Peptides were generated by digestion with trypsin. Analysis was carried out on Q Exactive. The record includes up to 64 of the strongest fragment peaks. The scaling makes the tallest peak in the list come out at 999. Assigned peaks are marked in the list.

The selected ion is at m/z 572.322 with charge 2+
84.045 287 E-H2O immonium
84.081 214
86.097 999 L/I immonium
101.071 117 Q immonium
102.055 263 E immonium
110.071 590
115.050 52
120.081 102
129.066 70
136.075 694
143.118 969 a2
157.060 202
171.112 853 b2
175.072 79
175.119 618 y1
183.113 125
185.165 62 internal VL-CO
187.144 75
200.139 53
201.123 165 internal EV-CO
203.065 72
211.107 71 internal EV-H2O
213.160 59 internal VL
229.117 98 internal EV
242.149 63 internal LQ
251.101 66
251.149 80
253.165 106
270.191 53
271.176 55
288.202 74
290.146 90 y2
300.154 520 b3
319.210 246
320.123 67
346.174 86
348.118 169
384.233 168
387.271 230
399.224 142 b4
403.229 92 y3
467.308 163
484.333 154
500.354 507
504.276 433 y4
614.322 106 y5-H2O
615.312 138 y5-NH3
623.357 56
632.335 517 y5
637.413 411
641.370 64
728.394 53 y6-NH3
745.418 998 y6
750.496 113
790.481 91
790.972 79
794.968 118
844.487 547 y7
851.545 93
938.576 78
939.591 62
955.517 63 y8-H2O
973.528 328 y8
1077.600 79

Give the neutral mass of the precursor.
From (m/z − 1.00728) × 2 we get 1142.629 Da.

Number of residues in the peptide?
Residues: 10.

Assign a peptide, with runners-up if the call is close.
{"GLEVLQTIDR": 0.99}